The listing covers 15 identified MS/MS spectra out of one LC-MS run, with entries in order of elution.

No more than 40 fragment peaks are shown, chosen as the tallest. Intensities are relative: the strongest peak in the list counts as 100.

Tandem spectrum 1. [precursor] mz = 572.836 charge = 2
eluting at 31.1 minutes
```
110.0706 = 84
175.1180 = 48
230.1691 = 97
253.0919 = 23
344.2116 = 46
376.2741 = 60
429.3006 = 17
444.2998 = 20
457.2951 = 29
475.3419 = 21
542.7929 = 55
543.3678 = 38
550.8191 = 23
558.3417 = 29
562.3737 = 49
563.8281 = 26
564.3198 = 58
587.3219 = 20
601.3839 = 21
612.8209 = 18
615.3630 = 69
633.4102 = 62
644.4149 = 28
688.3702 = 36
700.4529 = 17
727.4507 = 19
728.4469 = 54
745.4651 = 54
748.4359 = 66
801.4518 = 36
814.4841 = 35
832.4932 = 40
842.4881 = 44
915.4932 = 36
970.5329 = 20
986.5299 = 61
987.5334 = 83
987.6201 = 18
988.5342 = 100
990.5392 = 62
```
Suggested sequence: (+229.16)-NLTGLNQR [very strong, 99%]
Intensity explained: 36%
Bond coverage: 7 of 7
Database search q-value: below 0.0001
Fragment matches:
175.12 y1
587.32 y5
688.37 y6
801.45 y7
344.21 b1
457.30 b2
558.34 b3
615.36 b4
728.45 b5
842.49 b6
429.30 a2
700.45 a5
563.83 precursor-H2O++
564.32 precursor-NH3++
230.17 cleaved tag
Probably mixed in: (+229.16)-TLVTTSHDASVK(+229.16), 3+, precursor 573.00. Ions: y1 376.27, b2 444.30, y2 475.34, b3 543.37, y3 562.37, y4 633.41, b4 644.41, b5 745.47, y5 748.44, b6 832.49

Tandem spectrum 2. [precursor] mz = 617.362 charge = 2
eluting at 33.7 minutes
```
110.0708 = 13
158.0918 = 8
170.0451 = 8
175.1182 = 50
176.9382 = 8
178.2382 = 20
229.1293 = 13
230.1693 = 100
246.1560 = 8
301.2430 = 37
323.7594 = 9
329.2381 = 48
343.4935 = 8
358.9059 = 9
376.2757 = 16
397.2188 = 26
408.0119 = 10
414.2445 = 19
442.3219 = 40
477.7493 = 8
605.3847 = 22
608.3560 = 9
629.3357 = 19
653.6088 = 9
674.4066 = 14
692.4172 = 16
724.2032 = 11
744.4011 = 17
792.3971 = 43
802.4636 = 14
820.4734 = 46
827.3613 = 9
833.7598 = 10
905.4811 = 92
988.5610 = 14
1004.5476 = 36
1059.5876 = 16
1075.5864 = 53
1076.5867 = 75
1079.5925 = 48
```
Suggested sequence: (+229.16)-VIYSQPAAR [very strong, 99%]
Intensity explained: 62%
Bond coverage: 7 of 8
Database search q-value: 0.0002
Fragment matches:
175.12 y1
246.16 y2
414.24 y4
629.34 y6
792.40 y7
905.48 y8
329.24 b1
442.32 b2
605.38 b3
692.42 b4
820.47 b5
988.56 b7
158.09 y1-NH3
229.13 y2-NH3
397.22 y4-NH3
674.41 b4-H2O
802.46 b5-H2O
301.24 a1
608.36 precursor-H2O++
230.17 cleaved tag

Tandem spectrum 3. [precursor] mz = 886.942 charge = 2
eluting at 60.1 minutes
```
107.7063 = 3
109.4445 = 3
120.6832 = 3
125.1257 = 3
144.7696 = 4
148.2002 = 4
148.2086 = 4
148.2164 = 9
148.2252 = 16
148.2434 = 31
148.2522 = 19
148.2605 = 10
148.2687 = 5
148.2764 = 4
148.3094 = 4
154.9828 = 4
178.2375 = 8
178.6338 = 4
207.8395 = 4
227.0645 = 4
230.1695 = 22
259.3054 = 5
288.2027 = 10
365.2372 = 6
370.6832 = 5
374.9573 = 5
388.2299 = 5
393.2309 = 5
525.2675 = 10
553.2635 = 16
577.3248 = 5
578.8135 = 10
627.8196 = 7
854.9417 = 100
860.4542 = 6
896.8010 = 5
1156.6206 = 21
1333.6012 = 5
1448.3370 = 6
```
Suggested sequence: (+229.16)-YC(+57.02)PPLC(+57.02)TM(+15.99)EK(+229.16) [strong, 90%]
Intensity explained: 46%
Bond coverage: 3 of 9
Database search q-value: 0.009
Fragment matches:
393.23 b1
553.26 b2
860.45 b5
1156.62 y8-CH4SO
365.24 a1
525.27 a2
854.94 precursor-CH4SO++
230.17 cleaved tag

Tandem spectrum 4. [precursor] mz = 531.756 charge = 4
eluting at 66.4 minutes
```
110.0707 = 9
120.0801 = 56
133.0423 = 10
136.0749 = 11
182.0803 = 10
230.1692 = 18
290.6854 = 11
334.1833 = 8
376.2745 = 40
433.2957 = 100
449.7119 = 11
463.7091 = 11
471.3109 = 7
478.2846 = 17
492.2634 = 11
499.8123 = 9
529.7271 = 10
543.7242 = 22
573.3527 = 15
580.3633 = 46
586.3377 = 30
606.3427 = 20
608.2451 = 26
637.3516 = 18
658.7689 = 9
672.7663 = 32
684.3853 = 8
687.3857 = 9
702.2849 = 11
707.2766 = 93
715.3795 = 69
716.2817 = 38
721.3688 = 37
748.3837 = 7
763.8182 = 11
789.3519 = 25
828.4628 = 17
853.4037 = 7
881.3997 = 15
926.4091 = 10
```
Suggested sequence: (+229.16)-FDC(+57.02)HHC(+57.02)EESLFGK(+229.16) [very strong, 99%]
Intensity explained: 62%
Bond coverage: 10 of 12
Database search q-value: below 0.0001
Fragment matches:
376.27 y1
433.30 y2
580.36 y3
290.69 y3++
492.26 b2
789.35 b4
926.41 b5
463.71 b5++
543.72 b6++
608.25 b7++
672.77 b8++
716.28 b9++
707.28 b9-H2O++
763.82 b10-H2O++
110.07 imm(H)
120.08 imm(F)
133.04 imm(C(cam))
230.17 cleaved tag

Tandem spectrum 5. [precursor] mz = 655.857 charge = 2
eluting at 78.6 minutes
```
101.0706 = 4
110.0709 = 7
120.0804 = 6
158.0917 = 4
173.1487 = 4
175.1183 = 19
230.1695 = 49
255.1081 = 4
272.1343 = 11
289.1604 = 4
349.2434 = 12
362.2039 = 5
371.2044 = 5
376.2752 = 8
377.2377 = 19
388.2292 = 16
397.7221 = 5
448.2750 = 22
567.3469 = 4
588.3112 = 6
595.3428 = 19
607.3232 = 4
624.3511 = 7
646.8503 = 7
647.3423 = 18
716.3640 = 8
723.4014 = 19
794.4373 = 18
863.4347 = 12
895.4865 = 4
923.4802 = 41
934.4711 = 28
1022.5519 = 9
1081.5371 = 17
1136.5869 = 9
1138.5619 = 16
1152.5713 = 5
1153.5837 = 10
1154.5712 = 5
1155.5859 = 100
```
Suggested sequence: (+229.16)-FAFQAEVNR [very strong, 99%]
Intensity explained: 66%
Bond coverage: 8 of 8
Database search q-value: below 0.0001
Fragment matches:
175.12 y1
289.16 y2
388.23 y3
588.31 y5
716.36 y6
863.43 y7
934.47 y8
377.24 b1
448.28 b2
595.34 b3
723.40 b4
794.44 b5
923.48 b6
1022.55 b7
1136.59 b8
158.09 y1-NH3
272.13 y2-NH3
371.20 y3-NH3
349.24 a1
567.35 a3
895.49 a6
646.85 precursor-H2O++
647.34 precursor-NH3++
101.07 imm(Q)
120.08 imm(F)
230.17 cleaved tag

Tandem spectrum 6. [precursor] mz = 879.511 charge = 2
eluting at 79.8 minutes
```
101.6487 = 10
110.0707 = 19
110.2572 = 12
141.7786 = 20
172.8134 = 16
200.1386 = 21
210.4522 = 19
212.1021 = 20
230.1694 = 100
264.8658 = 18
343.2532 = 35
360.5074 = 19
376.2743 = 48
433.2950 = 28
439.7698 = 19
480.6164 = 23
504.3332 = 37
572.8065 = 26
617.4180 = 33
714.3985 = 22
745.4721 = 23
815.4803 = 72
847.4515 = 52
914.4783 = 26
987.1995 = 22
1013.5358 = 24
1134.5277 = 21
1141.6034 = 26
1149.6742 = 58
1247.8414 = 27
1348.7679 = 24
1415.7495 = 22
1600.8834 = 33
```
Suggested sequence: (+229.16)-LQGEGAEVQLAGK(+229.16) [very strong, 99%]
Intensity explained: 44%
Bond coverage: 8 of 12
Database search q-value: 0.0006
Fragment matches:
376.27 y1
433.30 y2
504.33 y3
617.42 y4
745.47 y5
1415.75 y12
343.25 b1
714.40 b5
914.48 b7
1013.54 b8
1141.60 b9
230.17 cleaved tag

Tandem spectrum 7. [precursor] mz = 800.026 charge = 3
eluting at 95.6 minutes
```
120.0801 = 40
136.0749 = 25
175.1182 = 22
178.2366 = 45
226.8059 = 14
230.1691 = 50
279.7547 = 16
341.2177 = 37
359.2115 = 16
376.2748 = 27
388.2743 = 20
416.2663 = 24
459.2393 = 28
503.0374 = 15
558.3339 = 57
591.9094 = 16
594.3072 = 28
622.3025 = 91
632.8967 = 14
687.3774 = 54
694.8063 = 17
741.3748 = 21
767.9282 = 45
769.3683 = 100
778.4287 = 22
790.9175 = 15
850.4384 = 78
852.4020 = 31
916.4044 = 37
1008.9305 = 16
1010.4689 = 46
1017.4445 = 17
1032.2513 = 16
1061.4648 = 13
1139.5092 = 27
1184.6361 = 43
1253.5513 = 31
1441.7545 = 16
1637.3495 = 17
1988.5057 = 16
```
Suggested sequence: (+229.16)-DNYFM(+15.99)TQNEC(+57.02)YEAAIQR [very strong, 99%]
Intensity explained: 62%
Bond coverage: 12 of 16
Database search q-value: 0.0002
Fragment matches:
175.12 y1
558.33 y5
687.38 y6
850.44 y7
1010.47 y8
1139.51 y9
1253.55 y10
459.24 b2
622.30 b3
769.37 b4
916.40 b5
1017.44 b6
852.40 b5-CH4SO
594.31 a3
741.37 a4
120.08 imm(F)
136.07 imm(Y)
230.17 cleaved tag

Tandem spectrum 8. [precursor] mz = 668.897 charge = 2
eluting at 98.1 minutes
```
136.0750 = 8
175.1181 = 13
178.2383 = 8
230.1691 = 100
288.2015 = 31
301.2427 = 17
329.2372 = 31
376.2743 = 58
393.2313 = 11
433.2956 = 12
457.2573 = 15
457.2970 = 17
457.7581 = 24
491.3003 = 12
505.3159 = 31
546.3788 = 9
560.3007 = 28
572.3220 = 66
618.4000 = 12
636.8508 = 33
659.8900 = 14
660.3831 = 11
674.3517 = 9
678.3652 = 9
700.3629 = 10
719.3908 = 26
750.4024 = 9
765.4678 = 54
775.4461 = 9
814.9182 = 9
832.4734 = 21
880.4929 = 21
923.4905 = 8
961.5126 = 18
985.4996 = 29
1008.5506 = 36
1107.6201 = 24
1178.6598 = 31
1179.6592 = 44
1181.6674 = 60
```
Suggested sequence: (+229.16)-VQDFIEK(+229.16) [very strong, 99%]
Intensity explained: 54%
Bond coverage: 6 of 6
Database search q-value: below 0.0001
Fragment matches:
376.27 y1
505.32 y2
618.40 y3
765.47 y4
880.49 y5
1008.55 y6
329.24 b1
457.30 b2
572.32 b3
719.39 b4
832.47 b5
961.51 b6
301.24 a1
659.89 precursor-H2O++
660.38 precursor-NH3++
230.17 cleaved tag

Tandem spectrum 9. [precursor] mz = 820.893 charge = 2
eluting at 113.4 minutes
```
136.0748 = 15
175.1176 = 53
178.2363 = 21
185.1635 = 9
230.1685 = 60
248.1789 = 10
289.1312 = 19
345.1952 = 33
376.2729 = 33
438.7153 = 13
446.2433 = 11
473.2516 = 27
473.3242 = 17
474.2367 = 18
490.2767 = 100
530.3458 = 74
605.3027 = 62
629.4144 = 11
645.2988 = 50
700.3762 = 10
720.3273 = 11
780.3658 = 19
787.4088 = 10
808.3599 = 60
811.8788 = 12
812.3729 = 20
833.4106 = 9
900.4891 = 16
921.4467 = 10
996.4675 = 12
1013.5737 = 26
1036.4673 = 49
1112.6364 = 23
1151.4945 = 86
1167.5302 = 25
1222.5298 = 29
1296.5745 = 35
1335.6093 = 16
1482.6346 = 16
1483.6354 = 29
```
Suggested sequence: (+229.16)-DEGNYLDDALMR [very strong, 99%]
Intensity explained: 73%
Bond coverage: 10 of 11
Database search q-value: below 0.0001
Fragment matches:
175.12 y1
490.28 y4
605.30 y5
720.33 y6
833.41 y7
996.47 y8
1167.53 y10
1296.57 y11
345.20 b1
474.24 b2
645.30 b4
808.36 b5
921.45 b6
1036.47 b7
1151.49 b8
1222.53 b9
1335.61 b10
289.13 y2-NH3
473.25 y4-NH3
446.24 a2
780.37 a5
811.88 precursor-H2O++
812.37 precursor-NH3++
136.07 imm(Y)
230.17 cleaved tag

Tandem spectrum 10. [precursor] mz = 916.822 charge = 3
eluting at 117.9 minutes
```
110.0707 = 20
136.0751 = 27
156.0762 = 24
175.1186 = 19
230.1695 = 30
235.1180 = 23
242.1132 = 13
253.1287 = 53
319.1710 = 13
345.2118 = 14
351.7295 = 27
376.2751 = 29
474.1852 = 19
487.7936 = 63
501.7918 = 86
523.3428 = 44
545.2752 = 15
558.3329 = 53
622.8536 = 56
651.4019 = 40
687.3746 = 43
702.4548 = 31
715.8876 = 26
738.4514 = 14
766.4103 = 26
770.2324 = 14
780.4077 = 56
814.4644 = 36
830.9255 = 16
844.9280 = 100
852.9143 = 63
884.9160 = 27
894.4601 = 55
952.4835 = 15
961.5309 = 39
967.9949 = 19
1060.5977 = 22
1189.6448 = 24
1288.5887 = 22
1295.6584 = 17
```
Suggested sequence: (+229.16)-K(+229.16)DYHIEEGEEVFYQFK(+229.16) [very strong, 99%]
Intensity explained: 65%
Bond coverage: 13 of 15
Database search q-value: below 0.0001
Fragment matches:
376.28 y1
523.34 y2
651.40 y3
814.46 y4
961.53 y5
1060.60 y6
1189.64 y7
702.45 b2
351.73 b2++
501.79 b4++
558.33 b5++
622.85 b6++
687.37 b7++
715.89 b8++
780.41 b9++
844.93 b10++
894.46 b11++
967.99 b12++
110.07 imm(H)
136.08 imm(Y)
230.17 cleaved tag

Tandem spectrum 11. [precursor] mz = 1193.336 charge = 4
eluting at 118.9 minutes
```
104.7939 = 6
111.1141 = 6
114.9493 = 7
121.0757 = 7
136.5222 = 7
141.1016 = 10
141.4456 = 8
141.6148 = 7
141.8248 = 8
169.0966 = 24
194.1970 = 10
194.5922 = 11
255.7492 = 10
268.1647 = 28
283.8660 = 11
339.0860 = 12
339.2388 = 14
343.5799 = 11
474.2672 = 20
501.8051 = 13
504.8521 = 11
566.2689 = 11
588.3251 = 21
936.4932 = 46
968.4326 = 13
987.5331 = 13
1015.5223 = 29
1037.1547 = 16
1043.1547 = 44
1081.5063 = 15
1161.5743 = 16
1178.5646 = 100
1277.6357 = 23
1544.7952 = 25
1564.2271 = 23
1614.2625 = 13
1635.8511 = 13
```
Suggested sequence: (+229.16)-RSDGK(+229.16)PEQATVEDTGPPEVNEDDSDVPAVVPLSEYDAVER [strong, 90%]
Intensity explained: 65%
Bond coverage: 11 of 39
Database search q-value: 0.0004
Fragment matches:
474.27 y4
968.43 y8
1081.51 y9
1178.56 y10
1277.64 y11
1544.80 y14
588.33 b3
501.81 b5++
936.49 b13++
1015.52 b15++
1564.23 b25++
1043.15 b25+++
141.10 int(PA-CO)
169.10 int(PA)
268.16 int(VPA)

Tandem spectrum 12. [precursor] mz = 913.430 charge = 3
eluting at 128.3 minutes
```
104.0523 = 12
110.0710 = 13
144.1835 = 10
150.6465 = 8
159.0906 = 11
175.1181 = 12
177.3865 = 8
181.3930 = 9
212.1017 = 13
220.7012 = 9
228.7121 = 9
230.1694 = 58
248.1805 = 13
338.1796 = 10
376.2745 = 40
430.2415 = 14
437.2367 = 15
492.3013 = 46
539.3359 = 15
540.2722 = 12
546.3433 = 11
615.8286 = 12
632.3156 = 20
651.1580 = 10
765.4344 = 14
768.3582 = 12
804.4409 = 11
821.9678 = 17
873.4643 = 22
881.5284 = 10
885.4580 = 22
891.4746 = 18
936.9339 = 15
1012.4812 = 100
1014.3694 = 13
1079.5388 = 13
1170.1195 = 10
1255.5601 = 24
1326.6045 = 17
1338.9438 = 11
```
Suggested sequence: (+229.16)-YVPGSASMGTTMAGADPFTGNSAYR [strong, 90%]
Intensity explained: 49%
Bond coverage: 10 of 24
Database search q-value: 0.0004
Fragment matches:
175.12 y1
338.18 y2
768.36 y7
1012.48 y9
1255.56 y12
1326.60 y13
492.30 b2
804.44 b6
891.47 b7
1079.54 b9
873.46 b7-H2O
104.05 imm(M)
230.17 cleaved tag

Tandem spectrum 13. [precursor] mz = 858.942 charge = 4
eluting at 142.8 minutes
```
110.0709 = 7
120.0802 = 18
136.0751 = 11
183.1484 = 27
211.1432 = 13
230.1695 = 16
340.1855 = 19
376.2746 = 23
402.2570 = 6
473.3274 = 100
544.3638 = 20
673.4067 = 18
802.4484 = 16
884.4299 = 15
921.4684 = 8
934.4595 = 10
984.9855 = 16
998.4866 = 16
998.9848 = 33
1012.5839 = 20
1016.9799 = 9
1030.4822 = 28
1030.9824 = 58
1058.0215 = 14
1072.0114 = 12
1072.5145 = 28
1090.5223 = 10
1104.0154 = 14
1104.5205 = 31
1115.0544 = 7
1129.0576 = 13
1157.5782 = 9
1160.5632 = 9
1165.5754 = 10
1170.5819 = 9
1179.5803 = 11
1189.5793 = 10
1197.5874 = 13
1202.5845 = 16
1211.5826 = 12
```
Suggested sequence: (+229.16)-ATFM(+15.99)VGSYGPRPEEYEFLTPIEEAPK(+229.16) [strong, 90%]
Intensity explained: 64%
Bond coverage: 11 of 25
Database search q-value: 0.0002
Fragment matches:
376.27 y1
473.33 y2
544.36 y3
673.41 y4
802.45 y5
1012.58 y7
402.26 b2
884.43 b14++
1030.48 b16++
1104.02 b17++
1160.56 b18++
921.47 b7-H2O
183.15 int(PI-CO)
211.14 int(PI)
340.19 int(PIE)
120.08 imm(F)
136.08 imm(Y)
230.17 cleaved tag
1030.98 b16++ iso1
1104.52 b17++ iso1

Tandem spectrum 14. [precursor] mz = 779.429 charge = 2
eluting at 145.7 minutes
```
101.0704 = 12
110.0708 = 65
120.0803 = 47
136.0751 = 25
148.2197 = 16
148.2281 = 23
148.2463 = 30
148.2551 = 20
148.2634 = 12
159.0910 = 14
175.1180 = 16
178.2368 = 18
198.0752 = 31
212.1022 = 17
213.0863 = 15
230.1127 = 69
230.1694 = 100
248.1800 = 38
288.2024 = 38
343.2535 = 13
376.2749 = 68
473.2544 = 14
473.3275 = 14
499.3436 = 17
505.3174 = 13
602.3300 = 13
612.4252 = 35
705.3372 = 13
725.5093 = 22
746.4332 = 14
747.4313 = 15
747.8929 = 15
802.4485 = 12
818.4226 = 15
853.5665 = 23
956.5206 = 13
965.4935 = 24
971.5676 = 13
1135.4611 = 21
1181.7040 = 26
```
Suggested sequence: (+229.16)-VGLILQNVDM(+15.99)PN [very strong, 99%]
Intensity explained: 34%
Bond coverage: 6 of 11
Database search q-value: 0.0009
Fragment matches:
230.11 y2
499.34 b3
612.43 b4
725.51 b5
853.57 b6
1181.70 b9
212.10 y2-H2O
213.09 y2-NH3
747.43 precursor-CH4SO++
101.07 imm(Q)
230.17 cleaved tag

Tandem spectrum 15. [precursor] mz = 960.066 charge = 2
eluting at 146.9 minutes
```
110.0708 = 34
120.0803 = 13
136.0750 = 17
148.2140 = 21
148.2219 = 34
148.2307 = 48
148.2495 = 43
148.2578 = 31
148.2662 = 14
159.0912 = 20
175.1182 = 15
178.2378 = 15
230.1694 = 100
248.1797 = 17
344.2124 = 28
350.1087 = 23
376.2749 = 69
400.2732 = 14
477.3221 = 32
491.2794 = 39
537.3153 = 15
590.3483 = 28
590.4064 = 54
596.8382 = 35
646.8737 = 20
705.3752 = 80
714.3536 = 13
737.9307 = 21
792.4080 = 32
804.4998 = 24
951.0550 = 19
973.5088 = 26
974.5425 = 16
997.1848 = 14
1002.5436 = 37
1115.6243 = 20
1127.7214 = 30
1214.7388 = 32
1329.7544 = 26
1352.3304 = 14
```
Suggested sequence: (+229.16)-NFVDSPIIVDITK(+229.16) [very strong, 99%]
Intensity explained: 52%
Bond coverage: 10 of 12
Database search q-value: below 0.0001
Fragment matches:
376.27 y1
477.32 y2
590.41 y3
804.50 y5
1127.72 y8
344.21 b1
491.28 b2
590.35 b3
705.38 b4
792.41 b5
1002.54 b7
1115.62 b8
974.54 a7
951.06 precursor-H2O++
120.08 imm(F)
230.17 cleaved tag

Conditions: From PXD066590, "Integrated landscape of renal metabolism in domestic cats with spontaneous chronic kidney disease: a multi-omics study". The origin of the sample is Felis catus. Sample conditions: material: kidney cortex. Protein cleavage by trypsin. Analysis was carried out on Orbitrap Fusion Lumos.